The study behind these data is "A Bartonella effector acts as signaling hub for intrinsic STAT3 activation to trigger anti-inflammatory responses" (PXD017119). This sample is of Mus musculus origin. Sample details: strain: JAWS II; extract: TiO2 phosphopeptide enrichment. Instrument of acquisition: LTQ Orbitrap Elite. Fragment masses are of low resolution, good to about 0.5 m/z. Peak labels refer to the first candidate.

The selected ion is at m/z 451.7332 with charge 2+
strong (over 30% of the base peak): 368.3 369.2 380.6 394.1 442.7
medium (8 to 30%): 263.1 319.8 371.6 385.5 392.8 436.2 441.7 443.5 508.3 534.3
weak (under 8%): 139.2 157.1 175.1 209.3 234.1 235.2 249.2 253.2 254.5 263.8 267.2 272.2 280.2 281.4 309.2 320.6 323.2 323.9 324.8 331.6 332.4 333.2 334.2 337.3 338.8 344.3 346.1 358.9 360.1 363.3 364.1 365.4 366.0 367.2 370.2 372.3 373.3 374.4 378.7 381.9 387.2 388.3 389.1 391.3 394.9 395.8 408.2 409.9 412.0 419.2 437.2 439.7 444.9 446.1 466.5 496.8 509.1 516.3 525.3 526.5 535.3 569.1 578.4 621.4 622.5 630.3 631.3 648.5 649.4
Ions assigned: 175.1 -> y1 +R, 272.2 -> y2 +P, 525.3 -> y4 +RP, 263.1 -> y4²⁺, 319.8 -> y5²⁺ +L, 368.3 -> y6²⁺ +P, 534.3 -> b4, 631.3 -> b5 +P, 508.3 -> y4-NH3, 621.4 -> y5-NH3, 280.2 -> b3-H3PO4, 436.2 -> b4-H3PO4, 516.3 -> b4-H2O, 442.7 -> prec-H2O²⁺, 437.2 -> b4-H3PO4 iso1, 509.1 -> y4-NH3 iso1, 526.5 -> y4 iso1, 535.3 -> b4 iso1
Match: S[+79.9663]PLRPPR, 90%
Precursor error: -1.8 ppm
Share of listed intensity explained: 44%
Backbone bonds with an ion: 6 of 6
Stretches of unproven order: none